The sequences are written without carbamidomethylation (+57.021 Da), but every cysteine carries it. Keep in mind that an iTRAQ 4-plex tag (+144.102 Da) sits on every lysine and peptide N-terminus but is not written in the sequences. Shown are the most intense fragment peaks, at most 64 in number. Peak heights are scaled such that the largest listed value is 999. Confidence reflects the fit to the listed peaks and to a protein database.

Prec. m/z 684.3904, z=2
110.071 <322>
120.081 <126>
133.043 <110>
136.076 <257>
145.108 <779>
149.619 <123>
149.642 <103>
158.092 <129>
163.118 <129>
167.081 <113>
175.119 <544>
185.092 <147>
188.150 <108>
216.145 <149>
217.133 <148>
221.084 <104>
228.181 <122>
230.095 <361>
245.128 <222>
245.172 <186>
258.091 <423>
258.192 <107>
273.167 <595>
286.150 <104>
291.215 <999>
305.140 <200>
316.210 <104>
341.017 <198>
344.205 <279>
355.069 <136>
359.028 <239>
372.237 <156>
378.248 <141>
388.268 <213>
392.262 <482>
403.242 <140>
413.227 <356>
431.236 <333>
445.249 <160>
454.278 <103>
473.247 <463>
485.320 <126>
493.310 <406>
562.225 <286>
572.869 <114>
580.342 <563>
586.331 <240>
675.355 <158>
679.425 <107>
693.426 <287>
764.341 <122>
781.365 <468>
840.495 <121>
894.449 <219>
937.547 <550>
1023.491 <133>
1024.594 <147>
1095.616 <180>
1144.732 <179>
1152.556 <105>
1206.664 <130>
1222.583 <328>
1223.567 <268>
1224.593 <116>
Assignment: QASPFLSTTK (very high)
Calculated mass: 1366.7700 Da | Error: -2.7 ppm | Matched intensity: 43% | Backbone bonds with an ion: 9 of 9 | From protein: Phospholipase B1, membrane-associated (Plb1, Q3TTY0) | Organism: Mus musculus | Neutral mass: 1366.766 Da | Termini: one end was not made by the enzyme
Matched peaks: {"y1": 291.215, "y2": 392.262, "y3": 493.310, "y4": 580.342, "y5": 693.426, "y6": 840.495, "y7": 937.547, "y9": 1095.616, "b1": 273.167, "b2": 344.205, "b3": 431.236, "b5": 675.355, "b3-H2O": 413.227, "a1": 245.172, "a2": 316.210, "a3": 403.242, "imm(F)": 120.081, "intact tag": 145.108}

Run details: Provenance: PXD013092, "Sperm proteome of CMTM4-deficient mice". The biological source of the sample is Mus musculus. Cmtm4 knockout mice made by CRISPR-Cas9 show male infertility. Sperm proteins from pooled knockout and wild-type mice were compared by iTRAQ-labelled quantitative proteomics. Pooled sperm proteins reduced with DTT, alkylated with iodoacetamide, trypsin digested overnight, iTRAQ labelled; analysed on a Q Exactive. Recorded for this sample: material: sperm; itraq mix: Cmtm4 knockout and wild type. Protease: trypsin. Acquisition instrument: Q Exactive.